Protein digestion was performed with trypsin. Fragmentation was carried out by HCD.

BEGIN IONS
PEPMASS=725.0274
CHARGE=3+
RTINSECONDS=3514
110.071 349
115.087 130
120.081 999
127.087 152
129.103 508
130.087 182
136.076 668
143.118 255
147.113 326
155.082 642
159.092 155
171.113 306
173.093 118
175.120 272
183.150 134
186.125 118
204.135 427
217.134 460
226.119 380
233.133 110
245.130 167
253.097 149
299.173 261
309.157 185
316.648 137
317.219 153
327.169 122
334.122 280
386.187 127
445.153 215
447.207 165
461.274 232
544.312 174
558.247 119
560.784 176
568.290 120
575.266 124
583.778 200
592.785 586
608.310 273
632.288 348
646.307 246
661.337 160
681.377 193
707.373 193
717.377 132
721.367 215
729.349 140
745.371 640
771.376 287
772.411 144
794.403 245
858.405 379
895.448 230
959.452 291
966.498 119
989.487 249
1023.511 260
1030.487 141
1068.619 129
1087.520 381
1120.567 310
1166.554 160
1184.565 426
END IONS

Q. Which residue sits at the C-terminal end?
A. Lysine (K).

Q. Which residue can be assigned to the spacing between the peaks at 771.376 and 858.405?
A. Gap 87.029: serine (S), residue mass 87.032.

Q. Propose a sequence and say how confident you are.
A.
1) VAQWM[Oxidation]LPFPGATSYM[Oxidation]GSIGK	fairly confident, 90%

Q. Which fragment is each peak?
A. 120.081 is imm. F, 136.076 is imm. Y, 155.082 is int PG, 745.371 is b6, 592.785 is y12^2, 129.103 is y1-H2O, 217.134 is int PF-CO, 204.135 is y2, 1184.565 is y12, 1087.520 is y11, 226.119 is int PGA, 858.405 is y8, 632.288 is b5, 147.113 is y1, 1120.567 is y12-CH4SO, 171.113 is b2, 959.452 is y9, 771.376 is y7, 334.122 is int WM[Oxidation], 608.310 is y6, 299.173 is b3, 1023.511 is y11-CH4SO, 143.118 is a2, 989.487 is b8, 794.403 is y8-CH4SO, 461.274 is y5, 895.448 is y9-CH4SO, 583.778 is y12-H2O^2, 681.377 is b6-CH4SO, 707.373 is y7-CH4SO, 130.087 is y1-NH3, 560.784 is y12-CH4SO^2, 544.312 is y6-CH4SO, 245.130 is int PF, 447.207 is int WM[Oxidation]L, 1166.554 is y12-H2O, 159.092 is imm. W, 317.219 is y3, 127.087 is int PG-CO, 1030.487 is y10, 717.377 is a6, 386.187 is y7^2, 575.266 is int QWM[Oxidation]L, 327.169 is int PGAT, 568.290 is b5-CH4SO, 966.498 is y10-CH4SO, 173.093 is int AT, 186.125 is y2-H2O